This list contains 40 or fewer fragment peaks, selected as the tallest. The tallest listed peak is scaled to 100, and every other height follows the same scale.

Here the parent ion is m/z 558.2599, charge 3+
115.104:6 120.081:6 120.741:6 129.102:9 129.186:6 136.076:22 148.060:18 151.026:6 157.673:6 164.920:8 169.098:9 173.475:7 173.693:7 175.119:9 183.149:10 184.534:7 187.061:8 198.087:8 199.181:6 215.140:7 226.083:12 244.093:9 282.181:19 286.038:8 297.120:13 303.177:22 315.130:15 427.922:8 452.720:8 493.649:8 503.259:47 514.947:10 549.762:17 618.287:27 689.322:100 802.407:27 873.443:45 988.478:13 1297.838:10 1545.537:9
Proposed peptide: (pyro)-QC(cam)ANLETAIADAEQR [0.99]
PTMs: cyclisation to pyroglutamate on the N-terminus and carbamidomethylation on C2
Calculated monoisotopic mass: 1671.7522 Da
Cleavages seen: 7 of 14
Order not shown by the fragments: Q1-T7, A12-E13
Identified fragments:
y1 175.119
y2 303.177
y4 503.259
y5 618.287
y6 689.322
y7 802.407
y8 873.443

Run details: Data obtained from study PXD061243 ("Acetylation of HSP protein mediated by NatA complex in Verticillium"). The sample analysed here came from Verticillium dahliae. Conditions of this sample: strain: Vd592; material: mycelium. Protease used: trypsin. MS2 spectra: HCD, acquired on Q Exactive.